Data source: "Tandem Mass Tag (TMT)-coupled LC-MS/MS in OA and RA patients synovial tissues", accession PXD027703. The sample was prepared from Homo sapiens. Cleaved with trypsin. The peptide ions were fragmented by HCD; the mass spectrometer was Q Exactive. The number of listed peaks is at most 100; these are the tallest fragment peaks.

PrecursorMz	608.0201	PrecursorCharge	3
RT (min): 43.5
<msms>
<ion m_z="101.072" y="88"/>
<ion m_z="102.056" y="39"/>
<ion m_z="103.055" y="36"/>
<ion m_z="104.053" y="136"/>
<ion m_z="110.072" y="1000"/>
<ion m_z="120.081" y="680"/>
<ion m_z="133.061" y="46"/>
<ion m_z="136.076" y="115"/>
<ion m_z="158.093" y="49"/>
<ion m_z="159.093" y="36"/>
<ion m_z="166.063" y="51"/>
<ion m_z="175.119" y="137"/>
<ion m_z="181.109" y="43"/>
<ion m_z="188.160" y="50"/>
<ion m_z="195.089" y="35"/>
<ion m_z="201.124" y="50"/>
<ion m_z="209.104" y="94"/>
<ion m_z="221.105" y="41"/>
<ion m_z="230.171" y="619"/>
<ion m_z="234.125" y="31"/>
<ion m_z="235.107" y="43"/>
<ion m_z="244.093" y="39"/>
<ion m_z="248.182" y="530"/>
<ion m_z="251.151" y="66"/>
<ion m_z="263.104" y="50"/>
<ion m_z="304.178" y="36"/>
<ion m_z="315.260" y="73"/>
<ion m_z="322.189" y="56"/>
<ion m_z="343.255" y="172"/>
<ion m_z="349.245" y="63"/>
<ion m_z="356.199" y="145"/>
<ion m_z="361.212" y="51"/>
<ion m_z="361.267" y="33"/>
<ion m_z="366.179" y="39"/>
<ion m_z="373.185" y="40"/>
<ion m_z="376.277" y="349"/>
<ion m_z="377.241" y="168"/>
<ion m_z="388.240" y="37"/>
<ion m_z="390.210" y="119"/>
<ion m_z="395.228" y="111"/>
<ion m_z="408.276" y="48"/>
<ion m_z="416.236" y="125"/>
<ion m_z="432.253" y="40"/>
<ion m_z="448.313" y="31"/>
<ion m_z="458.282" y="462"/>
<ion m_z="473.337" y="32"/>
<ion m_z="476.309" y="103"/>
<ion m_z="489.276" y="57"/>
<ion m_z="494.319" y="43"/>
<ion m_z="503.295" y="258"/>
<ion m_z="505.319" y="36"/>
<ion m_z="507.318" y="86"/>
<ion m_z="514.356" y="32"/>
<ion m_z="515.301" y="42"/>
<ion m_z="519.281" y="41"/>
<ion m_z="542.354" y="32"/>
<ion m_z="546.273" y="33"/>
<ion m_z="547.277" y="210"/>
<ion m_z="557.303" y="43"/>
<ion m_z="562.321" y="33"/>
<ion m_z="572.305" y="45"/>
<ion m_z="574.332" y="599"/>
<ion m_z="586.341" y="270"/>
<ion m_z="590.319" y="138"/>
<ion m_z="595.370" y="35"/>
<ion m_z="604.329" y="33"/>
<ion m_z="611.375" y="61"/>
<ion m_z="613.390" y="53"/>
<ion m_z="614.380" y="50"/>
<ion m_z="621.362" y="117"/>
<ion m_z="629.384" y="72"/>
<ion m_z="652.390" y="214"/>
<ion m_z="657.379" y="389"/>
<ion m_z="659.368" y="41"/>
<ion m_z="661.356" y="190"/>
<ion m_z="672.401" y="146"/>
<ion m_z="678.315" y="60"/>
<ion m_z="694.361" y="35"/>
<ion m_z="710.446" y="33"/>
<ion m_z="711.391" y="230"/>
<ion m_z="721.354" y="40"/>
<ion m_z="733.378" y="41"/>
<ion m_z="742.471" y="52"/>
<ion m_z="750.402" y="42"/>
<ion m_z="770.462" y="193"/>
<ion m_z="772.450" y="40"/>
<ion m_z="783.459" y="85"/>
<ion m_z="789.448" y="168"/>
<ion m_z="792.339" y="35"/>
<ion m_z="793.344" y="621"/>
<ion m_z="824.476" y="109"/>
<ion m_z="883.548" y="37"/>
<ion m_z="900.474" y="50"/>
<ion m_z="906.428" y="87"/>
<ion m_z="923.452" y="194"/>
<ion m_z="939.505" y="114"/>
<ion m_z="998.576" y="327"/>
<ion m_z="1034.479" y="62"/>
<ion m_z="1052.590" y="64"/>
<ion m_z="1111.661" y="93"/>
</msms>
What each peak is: imm(H) at 110.072, tag ion at 230.171, y6 at 574.332, b2 at 458.282, b4 at 657.379, b7 at 998.576, b3 at 586.341, y5 at 503.295, y7 at 711.391, b5 at 770.462, b1 at 343.255, y7(2+) at 356.199, y1 at 175.119, y4 at 390.210, y9 at 939.505, y8 at 824.476, b8 at 1111.661, imm(Q) at 101.072, a1 at 315.260, a4 at 629.384, y10 at 1052.590, internal-LHA at 322.189, a5 at 742.471, y1-NH3 at 158.093, y6-NH3 at 557.303, y4-NH3 at 373.185, internal-DLH at 366.179, b6 at 883.548, y7-NH3 at 694.361
Top candidate: (tmt)-LN(deam)QALLDLHALGSAR
Posterior probability: 99%
PTMs: a TMT 6/10/11-plex tag on the N-terminus and deamidation on N2
Calculated monoisotopic mass: 1821.0311 Da
Intensity explained: 47%
Backbone bonds with an ion: 12 of 14
Protein: Ferritin light chain (FTL, P02792)
Observed mass: 1821.038 Da
Residues whose order the peaks leave open: G12-A14